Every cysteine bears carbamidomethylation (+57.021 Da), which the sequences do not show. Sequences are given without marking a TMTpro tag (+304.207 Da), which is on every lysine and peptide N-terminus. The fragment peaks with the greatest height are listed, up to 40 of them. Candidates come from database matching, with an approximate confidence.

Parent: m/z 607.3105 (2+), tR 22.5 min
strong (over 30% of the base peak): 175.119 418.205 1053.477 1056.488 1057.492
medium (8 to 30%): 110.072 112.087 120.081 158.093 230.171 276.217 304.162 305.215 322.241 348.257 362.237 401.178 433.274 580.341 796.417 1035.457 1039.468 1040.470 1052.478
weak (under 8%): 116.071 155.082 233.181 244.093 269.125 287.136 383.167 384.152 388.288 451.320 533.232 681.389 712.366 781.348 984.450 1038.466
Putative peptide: GAFTDNER - 0.99
Formula: C45[13C]7H81N13[15N]2O18
Calculated monoisotopic mass: 1212.6060 Da
Precursor mass error: +0.4 ppm
Cleavages seen: 7 of 7
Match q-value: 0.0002
From protein: Presequence protease, mitochondrial (PITRM1, Q5JRX3)
Protein's organism: Homo sapiens
Neutral mass: 1212.606 Da
Matched peaks:
175.119 → y1
304.162 → y2
418.205 → y3
533.232 → y4
781.348 → y6
362.237 → b1
433.274 → b2
580.341 → b3
681.389 → b4
796.417 → b5
158.093 → y1-NH3
287.136 → y2-NH3
401.178 → y3-NH3
244.093 → internal NE
112.087 → imm. R-NH3
120.081 → imm. F
305.215 → tag ion

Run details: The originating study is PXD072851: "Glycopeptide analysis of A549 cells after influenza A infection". The sample: organism: Homo sapiens; influenza A virus; strain: A549; material: cells; fraction: F13. Peptides were generated by digestion with trypsin. The method of fragmentation was HCD.